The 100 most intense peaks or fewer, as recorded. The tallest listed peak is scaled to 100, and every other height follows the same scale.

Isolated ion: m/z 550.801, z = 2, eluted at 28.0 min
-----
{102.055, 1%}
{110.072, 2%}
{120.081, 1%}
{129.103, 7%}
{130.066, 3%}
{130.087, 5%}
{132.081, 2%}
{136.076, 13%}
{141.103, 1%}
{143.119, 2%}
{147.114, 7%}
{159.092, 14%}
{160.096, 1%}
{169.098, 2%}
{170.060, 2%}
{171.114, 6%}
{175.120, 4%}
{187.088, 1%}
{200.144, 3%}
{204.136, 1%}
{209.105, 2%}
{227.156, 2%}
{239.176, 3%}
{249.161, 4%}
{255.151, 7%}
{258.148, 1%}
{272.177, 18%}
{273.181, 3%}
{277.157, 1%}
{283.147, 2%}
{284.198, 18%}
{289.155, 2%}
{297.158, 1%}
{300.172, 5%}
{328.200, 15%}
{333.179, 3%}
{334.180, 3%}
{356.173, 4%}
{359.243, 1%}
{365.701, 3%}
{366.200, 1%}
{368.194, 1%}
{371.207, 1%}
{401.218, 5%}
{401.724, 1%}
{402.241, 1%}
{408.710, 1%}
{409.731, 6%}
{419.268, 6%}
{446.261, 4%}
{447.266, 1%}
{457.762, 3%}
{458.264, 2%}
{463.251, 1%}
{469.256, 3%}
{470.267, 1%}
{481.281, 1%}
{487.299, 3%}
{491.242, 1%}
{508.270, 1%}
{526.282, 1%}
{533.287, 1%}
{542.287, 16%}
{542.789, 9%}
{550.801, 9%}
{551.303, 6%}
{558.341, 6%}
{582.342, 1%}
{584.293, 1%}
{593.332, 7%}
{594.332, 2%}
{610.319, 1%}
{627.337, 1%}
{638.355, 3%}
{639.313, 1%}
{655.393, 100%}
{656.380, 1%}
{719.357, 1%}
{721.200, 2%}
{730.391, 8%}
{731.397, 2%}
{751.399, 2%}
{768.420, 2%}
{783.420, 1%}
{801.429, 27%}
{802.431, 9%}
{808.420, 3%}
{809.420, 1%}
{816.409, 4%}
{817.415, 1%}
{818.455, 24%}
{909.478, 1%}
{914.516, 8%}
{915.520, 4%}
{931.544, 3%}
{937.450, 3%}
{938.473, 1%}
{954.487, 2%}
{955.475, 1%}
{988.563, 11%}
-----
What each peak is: y7 801.429, a2 272.177, prec-NH3²⁺ 542.287, imm W 159.092, y7+i 802.431, prec-NH3²⁺+i 542.789, prec²⁺ 550.801, y8 914.516, y6 730.391, y5 593.332, y1 147.114, y1-H2O 129.103, prec²⁺+i 551.303, y7²⁺ 401.218, b2 300.172, y1-NH3 130.087, y4 446.261, internal-AHF 356.173, y8+i 915.520, internal-LAHF 469.256, y8²⁺ 457.762, y6²⁺ 365.701, a2+i 273.181, y3 333.179, imm H 110.072, y5+i 594.332, b6 768.420, y6+i 731.397, y8²⁺+i 458.264, b8 954.487, y7-H2O 783.420, b4 508.270, imm W+i 160.096, y2-H2O 258.148, y6²⁺+i 366.200, b3 371.207, imm E 102.055, imm F 120.081
Sequences that fit: {"WLAHFLGEK": 0.99}
PTMs: none | Molecular formula: C54H77N13O12 | Theoretical neutral mass: 1099.5815 Da | Order not shown by the fragments: G7-E8
Likely co-fragmented peptide: LGLYPAQALR (2+), giving b2 171.114, y1 175.120, b3 284.198, y3 359.243, b4 447.266, y4 487.299, y5 558.341, y6 655.393, y7 818.455, y8 931.544, y9 988.563

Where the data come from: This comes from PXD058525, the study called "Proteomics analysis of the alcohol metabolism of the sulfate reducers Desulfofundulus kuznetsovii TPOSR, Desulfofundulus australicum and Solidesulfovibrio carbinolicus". Cleavage enzyme: trypsin. Fragment spectra were generated by HCD and measured on Orbitrap Exploris 480.